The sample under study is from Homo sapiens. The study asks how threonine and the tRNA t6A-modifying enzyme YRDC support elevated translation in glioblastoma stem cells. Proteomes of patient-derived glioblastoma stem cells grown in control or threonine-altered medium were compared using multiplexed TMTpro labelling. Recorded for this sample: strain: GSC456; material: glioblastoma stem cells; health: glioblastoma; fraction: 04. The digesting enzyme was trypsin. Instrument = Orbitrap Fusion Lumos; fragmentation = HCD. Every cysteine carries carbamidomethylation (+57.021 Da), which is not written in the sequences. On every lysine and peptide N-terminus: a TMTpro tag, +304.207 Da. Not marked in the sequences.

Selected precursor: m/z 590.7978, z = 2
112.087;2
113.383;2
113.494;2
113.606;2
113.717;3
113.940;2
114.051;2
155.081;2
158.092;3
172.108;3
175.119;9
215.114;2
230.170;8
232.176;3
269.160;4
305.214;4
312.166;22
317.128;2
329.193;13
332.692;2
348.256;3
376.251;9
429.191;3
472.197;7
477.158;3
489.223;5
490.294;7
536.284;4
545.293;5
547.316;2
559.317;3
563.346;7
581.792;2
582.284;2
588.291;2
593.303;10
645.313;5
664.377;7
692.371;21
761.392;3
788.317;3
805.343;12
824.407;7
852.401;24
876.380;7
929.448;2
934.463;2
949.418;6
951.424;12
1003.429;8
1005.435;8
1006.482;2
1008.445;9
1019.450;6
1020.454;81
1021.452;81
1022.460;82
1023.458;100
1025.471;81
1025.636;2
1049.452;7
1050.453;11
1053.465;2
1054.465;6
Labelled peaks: y1 175.119; y3 329.193; y4 489.223; y5 588.291; y6 645.313; y7 805.343; b1 376.251; b2 536.284; b3 593.303; b4 692.371; b5 852.401; b7 1006.482; y1-NH3 158.092; y2-NH3 215.114; y3-NH3 312.166; y4-NH3 472.197; y7-NH3 788.317; a1 348.256; a4 664.377; a5 824.407; precursor-H2O++ 581.792; precursor-NH3++ 582.284; int(CGV) 317.128; int(CGVC) 477.158; Imm-R-NH3 112.087; tag ion 305.214
Rank 1: ACGVCPGR [0.99]
Mods: only the fixed ones
Calculated mass: 1179.5813 Da
Intensity explained: 24%
Backbone bonds with an ion: 6 of 7
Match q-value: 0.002
Species: Homo sapiens
Observed mass: 1179.581 Da
Termini: one end was not made by the enzyme